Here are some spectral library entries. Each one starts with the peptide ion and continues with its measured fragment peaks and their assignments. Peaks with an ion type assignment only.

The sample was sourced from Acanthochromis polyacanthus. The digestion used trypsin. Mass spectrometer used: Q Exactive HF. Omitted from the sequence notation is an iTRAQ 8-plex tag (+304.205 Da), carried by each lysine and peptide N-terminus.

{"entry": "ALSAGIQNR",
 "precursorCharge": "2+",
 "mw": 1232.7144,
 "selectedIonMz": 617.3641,
 "peak_list": [[112.087, 20, "imm R-NH3"], [158.093, 22, "y1-NH3"], [175.119, 100, "y1"], [305.210, 43, "cleaved tag"], [376.247, 53, "b1"], [489.332, 15, "b2"], [704.426, 12, "b5"], [745.395, 24, "y7"], [858.480, 31, "y8"]]}
How sure: 98%

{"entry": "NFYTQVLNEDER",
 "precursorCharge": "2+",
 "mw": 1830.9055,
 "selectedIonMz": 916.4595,
 "peak_list": [[112.087, 4, "imm R-NH3"], [136.076, 3, "imm Y"], [158.092, 4, "y1-NH3"], [175.119, 36, "y1"], [287.135, 3, "y2-NH3"], [304.161, 100, "y2"], [305.210, 13, "cleaved tag"], [391.258, 5, "a1"], [419.188, 8, "y3"], [419.251, 50, "b1"], [538.326, 15, "a2"], [566.321, 18, "b2"], [645.246, 4, "y5-NH3"], [662.269, 7, "y5"], [701.390, 6, "a3"], [729.384, 12, "b3"], [775.358, 11, "y6"], [830.435, 5, "b4"], [874.423, 7, "y7"], [907.948, 4, "precursor-NH3^2"], [958.489, 12, "b5"], [1002.485, 6, "y8"], [1057.558, 8, "b6"], [1103.532, 14, "y9"], [1170.642, 3, "b7"], [1266.594, 13, "y10"], [1413.668, 13, "y11"]]}
How sure: 99%

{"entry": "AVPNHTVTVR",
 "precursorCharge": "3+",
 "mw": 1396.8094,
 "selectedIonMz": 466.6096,
 "peak_list": [[110.071, 100, "imm H"], [175.119, 44, "y1"], [305.209, 28, "cleaved tag"], [375.238, 12, "y3"], [376.247, 94, "b1"], [447.319, 12, "a2"], [474.305, 21, "y4"], [475.314, 56, "b2"], [575.349, 25, "y5"], [686.412, 15, "b4"], [712.409, 10, "y6"]]}
How sure: 99%

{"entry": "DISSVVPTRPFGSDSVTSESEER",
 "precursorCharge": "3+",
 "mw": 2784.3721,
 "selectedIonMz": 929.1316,
 "peak_list": [[112.087, 3, "imm R-NH3"], [175.119, 53, "y1"], [287.135, 3, "y2-NH3"], [304.161, 47, "y2"], [420.237, 100, "b1"], [505.324, 3, "a2"], [520.236, 18, "y4"], [533.322, 17, "b2"], [620.359, 3, "b3"], [689.372, 3, "b4-H2O"], [707.390, 10, "b4"], [736.308, 4, "y6"], [778.461, 3, "a5"], [788.438, 4, "b5-H2O"], [806.454, 17, "b5"], [905.521, 24, "b6"], [1023.458, 33, "y9"], [1127.038, 5, "y21^2"], [1183.571, 11, "y22^2"], [1526.647, 13, "y14"]]}
How sure: 99%

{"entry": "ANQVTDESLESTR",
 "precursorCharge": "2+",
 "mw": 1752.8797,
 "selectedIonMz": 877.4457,
 "peak_list": [[112.087, 9, "imm R-NH3"], [158.092, 9, "y1-NH3"], [175.119, 100, "y1"], [259.140, 9, "y2-NH3"], [276.168, 9, "y2"], [305.210, 36, "cleaved tag"], [348.255, 8, "a1"], [363.196, 37, "y3"], [376.247, 98, "b1"], [490.291, 38, "b2"], [618.347, 41, "b3"], [692.358, 37, "y6"], [717.412, 24, "b4"], [821.399, 58, "y7"], [933.488, 29, "b6"], [936.428, 10, "y8"], [1037.470, 52, "y9"], [1136.542, 29, "y10"], [1264.591, 9, "y11"], [1361.607, 8, "y12-NH3"], [1378.641, 50, "y12"]]}
How sure: 99%

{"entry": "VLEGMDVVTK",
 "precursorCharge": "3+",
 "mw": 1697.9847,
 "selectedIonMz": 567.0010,
 "peak_list": [[102.055, 10, "imm E"], [104.053, 29, "imm M"], [161.075, 5, "int(GM-CO)"], [173.129, 4, "int(VT-CO)"], [189.069, 11, "int(GM)"], [201.123, 9, "int(VT)"], [247.074, 5, "int(MD)"], [304.097, 10, "int(GMD)"], [305.209, 38, "cleaved tag"], [404.279, 78, "b1"], [433.265, 12, "y5^2"], [451.316, 100, "y1"], [517.366, 30, "b2"], [552.364, 93, "y2"], [633.423, 5, "y3-H2O"], [646.405, 29, "b3"], [651.435, 30, "y3"], [703.426, 36, "b4"], [834.464, 4, "b5"], [949.496, 94, "b6"], [1048.571, 20, "b7"]]}
How sure: 99%